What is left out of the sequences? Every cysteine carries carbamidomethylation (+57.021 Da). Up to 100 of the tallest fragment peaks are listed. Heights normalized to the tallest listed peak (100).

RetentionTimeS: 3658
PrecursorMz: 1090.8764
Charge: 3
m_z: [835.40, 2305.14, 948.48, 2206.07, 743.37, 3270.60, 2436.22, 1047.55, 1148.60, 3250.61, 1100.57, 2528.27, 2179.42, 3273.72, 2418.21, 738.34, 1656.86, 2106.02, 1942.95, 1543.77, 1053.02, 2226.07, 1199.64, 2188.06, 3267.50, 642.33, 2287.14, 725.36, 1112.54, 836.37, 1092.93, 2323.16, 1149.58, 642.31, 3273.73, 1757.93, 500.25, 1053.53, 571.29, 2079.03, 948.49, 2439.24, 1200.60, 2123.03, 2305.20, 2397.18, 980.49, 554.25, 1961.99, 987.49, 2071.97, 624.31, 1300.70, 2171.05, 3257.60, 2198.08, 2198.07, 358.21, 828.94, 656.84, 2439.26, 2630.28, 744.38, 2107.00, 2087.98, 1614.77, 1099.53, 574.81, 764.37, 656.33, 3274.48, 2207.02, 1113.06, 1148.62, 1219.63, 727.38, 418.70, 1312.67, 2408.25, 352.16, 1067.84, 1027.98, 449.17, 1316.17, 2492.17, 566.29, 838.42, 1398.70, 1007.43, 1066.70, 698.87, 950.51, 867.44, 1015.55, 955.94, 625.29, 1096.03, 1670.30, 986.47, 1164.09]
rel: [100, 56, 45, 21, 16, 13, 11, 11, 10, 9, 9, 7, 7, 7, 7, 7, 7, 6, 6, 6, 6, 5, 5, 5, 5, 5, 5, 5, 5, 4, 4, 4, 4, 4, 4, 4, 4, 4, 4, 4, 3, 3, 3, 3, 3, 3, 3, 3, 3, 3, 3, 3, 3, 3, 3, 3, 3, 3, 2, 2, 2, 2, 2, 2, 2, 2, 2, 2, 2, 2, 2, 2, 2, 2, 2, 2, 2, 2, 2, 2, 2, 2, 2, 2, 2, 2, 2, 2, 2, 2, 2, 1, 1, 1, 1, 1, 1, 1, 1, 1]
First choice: GLGNGTAATPFIVTNEITDSYTVLPGDDYIR
Confidence in the match: secure
Runners-up: nothing close
Modified residues: none
Matched intensity: 70%
Backbone bonds with an ion: 19 of 30
Peak annotations: 358.21 = internal PFI, 500.25 = b6, 554.25 = b7-NH3, 566.29 = y4, 571.29 = b7, 574.81 = y10++, 624.31 = b8-H2O, 625.29 = b8-NH3, 642.31 = b8, 656.33 = y11++, 656.84 = y11++ M+1, 725.36 = b9-H2O, 738.34 = y6, 743.37 = b9, 835.40 = y7, 948.48 = y8, 987.49 = b11, 1027.98 = y18-NH3++, 1047.55 = y9, 1100.57 = b12, 1148.60 = y10, 1199.64 = b13, 1300.70 = b14, 1398.70 = y12, 1543.77 = b16, 1614.77 = y14, 1656.86 = b17, 1757.93 = b18, 1942.95 = b20-NH3, 2071.97 = y18, 2106.02 = b21-NH3, 2123.03 = b21, 2171.05 = y19, 2206.07 = b22-H2O, 2207.02 = b22-NH3, 2305.14 = b23-H2O, 2323.16 = b23, 2408.25 = a24, 2418.21 = b24-H2O, 2436.22 = b24, 2528.27 = y22, 3270.60 = precursor

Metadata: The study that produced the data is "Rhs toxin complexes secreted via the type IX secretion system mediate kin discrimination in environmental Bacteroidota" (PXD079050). Taxonomy: Chryseobacterium nematophagum. Recorded for this sample: material: culture supernatant (secreted proteins); time: overnight culture; extract: TCA precipitation. For digestion, trypsin was used. The instrument was timsTOF HT.